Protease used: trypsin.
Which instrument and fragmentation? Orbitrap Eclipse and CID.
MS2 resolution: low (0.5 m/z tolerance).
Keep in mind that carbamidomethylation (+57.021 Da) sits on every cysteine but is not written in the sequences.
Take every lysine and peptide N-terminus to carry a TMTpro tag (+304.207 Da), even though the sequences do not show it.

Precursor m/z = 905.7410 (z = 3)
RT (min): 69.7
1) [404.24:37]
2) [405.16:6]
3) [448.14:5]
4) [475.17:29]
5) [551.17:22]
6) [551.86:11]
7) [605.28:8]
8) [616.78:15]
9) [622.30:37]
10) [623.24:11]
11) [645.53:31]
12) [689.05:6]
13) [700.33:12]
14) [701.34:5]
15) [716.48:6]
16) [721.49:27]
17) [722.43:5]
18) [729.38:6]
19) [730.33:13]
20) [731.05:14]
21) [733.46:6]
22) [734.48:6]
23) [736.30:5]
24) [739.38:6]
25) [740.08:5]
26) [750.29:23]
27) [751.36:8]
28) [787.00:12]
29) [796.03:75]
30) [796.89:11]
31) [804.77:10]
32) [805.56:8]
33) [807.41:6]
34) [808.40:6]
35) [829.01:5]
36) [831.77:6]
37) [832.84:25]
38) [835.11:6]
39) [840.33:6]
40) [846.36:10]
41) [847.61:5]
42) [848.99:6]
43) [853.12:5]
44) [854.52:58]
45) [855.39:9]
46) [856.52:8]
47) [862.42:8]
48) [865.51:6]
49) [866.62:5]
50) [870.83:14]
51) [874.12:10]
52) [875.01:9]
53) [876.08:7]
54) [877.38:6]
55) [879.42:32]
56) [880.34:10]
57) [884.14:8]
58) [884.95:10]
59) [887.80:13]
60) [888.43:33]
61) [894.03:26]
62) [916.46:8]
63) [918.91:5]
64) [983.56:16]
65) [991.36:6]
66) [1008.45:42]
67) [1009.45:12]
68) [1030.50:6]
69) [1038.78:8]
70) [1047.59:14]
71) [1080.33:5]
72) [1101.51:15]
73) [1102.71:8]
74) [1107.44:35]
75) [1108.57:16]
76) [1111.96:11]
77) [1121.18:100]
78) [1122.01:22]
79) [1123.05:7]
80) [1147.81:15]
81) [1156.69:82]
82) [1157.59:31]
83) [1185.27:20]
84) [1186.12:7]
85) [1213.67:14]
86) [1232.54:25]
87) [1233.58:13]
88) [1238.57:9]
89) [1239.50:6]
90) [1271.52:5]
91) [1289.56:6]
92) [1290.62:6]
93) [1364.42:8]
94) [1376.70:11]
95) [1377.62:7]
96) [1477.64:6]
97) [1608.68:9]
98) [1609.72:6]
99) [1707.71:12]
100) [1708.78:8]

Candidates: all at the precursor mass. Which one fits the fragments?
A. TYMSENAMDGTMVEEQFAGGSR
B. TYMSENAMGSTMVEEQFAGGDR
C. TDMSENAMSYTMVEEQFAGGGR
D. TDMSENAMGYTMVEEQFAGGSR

Candidate B, TYMSENAMGSTMVEEQFAGGDR.

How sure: 99%
Fragment annotation:
mz,ion
404.24,y4
405.16,y4 iso1
475.17,y5
605.28,y6-NH3
616.78,b8++
622.30,y6
623.24,y6 iso1
645.53,b9++
700.33,b3
701.34,b3 iso1
730.33,b11-H2O++
739.38,b11++
750.29,y7
751.36,y7 iso1
796.03,b12-H2O++
804.77,b12++
854.52,b13++
862.42,y8-NH3
879.42,y8
880.34,y8 iso1
888.43,a5
916.46,b5
918.91,b14++
983.56,b15++
991.36,y9-NH3
1008.45,y9
1009.45,y9 iso1
1030.50,b6
1047.59,b16++
1101.51,b7
1102.71,b7 iso1
1107.44,y10
1108.57,y10 iso1
1111.96,b17-H2O++
1121.18,b17++
1156.69,b18++
1185.27,b19++
1213.67,b20++
1232.54,b8
1233.58,b8 iso1
1238.57,y11
1239.50,y11 iso1
1289.56,b9
1376.70,b10
1377.62,b10 iso1
1477.64,b11
1608.68,b12
1609.72,b12 iso1
1707.71,b13
1708.78,b13 iso1